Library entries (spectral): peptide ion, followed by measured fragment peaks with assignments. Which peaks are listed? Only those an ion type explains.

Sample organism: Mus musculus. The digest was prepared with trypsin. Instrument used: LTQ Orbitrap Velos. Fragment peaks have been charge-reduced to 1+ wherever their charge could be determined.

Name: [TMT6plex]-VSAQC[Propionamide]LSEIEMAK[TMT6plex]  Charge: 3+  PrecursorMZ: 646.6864
230.17	32	cleaved tag
376.28	74	y1
447.31	74	y2
487.31	14	b3
578.35	52	y3
615.37	93	b4
707.40	100	y4
789.41	48	b5
820.48	21	y5
902.50	34	b6
989.52	15	b7
1118.58	58	b8
Match probability: 99%

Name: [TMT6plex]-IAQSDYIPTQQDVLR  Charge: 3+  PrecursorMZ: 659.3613
136.08	41	Y immonium
175.12	4	y1
387.27	4	y3
414.29	6	b2
478.76	19	y8++
542.35	5	b3
630.36	4	y5
744.41	64	b5
758.43	8	y6
859.46	10	y7
907.47	52	b6
938.51	5	y8-H2O
956.52	100	y8
1020.55	11	b7
Match probability: 99%

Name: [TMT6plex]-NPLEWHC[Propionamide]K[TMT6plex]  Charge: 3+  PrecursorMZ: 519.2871
102.06	7	E immonium
110.07	85	H immonium
159.09	39	W immonium
230.17	18	cleaved tag
296.15	3	int(WH-CO)
312.11	2	int(HC[Propionamide])
316.22	2	a1
324.15	5	int(WH)
340.18	2	int(PLE)
376.28	30	y1
441.27	3	b2
526.36	8	a3
550.32	100	y2
554.35	17	b3
655.40	7	a4
683.39	86	b4
687.38	26	y3
841.48	8	a5
856.44	6	y4-NH3
869.48	39	b5
873.46	16	y4
978.54	6	a6
1002.50	4	y5
1006.53	4	b6
1152.58	2	a7
1180.58	1	b7
1212.64	7	y7
1555.85	60	parent
Match probability: 99%

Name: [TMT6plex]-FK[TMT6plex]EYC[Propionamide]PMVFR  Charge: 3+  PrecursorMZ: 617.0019
120.08	2	F immonium
175.12	8	y1
230.17	8	cleaved tag
305.16	2	y2-NH3
367.75	1	b2++
649.35	6	y5
823.40	2	y6
845.54	2	b3-H2O
863.54	3	b3
986.46	1	y7
1026.61	4	b4
1172.66	3	a5
1200.65	7	b5
1428.75	8	b7
1472.76	2	y9
1527.81	4	b8
1674.87	2	b9
1849.00	100	parent
Match probability: 99%

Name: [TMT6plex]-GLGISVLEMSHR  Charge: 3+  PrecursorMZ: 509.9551
102.06	5	E immonium
104.05	17	M immonium
110.07	4	H immonium
156.59	2	y2++
159.11	7	int(SV-CO)
175.12	21	y1
187.11	4	int(SV)
215.14	3	int(LE-CO)
230.17	4	cleaved tag
243.13	6	int(LE)
265.63	3	y4++
295.15	3	y2-NH3
312.18	5	y2
321.15	7	y5-H2O++
382.18	2	y3-NH3
399.21	24	y3
400.28	5	b2
457.30	57	b3
530.25	56	y4
542.39	14	a4
570.38	46	b4
629.42	4	a5
639.40	61	b5-H2O
641.29	8	y5-H2O
657.41	96	b5
659.29	92	y5
728.49	9	a6
738.47	6	b6-H2O
754.37	2	y6-H2O
755.36	3	y6-NH3
756.48	46	b6
772.38	100	y6
869.57	5	b7
871.44	8	y7
872.45	8	y7 M+1
958.48	15	y8
998.61	3	b8
Match probability: 99%